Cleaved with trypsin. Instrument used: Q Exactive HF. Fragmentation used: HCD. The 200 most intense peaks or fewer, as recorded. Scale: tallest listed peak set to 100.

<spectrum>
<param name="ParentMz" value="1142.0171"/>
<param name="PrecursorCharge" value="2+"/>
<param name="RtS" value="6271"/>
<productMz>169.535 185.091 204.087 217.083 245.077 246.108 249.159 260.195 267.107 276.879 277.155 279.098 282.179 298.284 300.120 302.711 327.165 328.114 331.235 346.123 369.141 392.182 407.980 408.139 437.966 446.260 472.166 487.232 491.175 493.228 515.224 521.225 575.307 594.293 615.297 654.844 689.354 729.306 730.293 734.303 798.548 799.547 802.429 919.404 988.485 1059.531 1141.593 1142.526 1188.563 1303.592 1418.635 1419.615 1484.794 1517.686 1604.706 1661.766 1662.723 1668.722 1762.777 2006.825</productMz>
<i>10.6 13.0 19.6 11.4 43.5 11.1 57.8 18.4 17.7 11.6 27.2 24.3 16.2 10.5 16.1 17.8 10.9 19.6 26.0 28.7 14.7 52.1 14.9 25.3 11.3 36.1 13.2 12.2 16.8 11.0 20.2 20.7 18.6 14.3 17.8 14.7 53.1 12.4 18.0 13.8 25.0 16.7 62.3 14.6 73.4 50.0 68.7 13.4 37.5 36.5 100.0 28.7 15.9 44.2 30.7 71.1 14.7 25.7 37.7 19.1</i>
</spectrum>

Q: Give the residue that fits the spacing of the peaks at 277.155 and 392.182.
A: Spacing 115.027 -> aspartate (D), residue mass 115.027.

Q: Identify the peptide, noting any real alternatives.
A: IYDETGSVDDEAGELNEDALK
Probability: 99%

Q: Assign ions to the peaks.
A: 260.195 y2 +LK, 331.235 y3 +A, 446.260 y4 +D, 575.307 y5 +E, 689.354 y6 +N, 802.429 y7 +L, 988.485 y9 +GE, 1059.531 y10 +A, 1188.563 y11 +E, 1303.592 y12 +D, 1418.635 y13 +D, 1517.686 y14 +V, 1604.706 y15 +S, 1661.766 y16 +G, 1762.777 y17 +T, 277.155 b2 +IY, 392.182 b3 +D, 521.225 b4 +E, 2006.825 b19-17, 249.159 a2, 493.228 a4, 217.083 internal DE-28, 245.077 internal DE, 246.108 internal TGS, 279.098 internal YD, 328.114 internal DET-18, 346.123 internal DET, 408.139 internal YDE

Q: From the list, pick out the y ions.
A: y2, y3, y4, y5, y6, y7, y9, y10, y11, y12, y13, y14, y15, y16 and y17.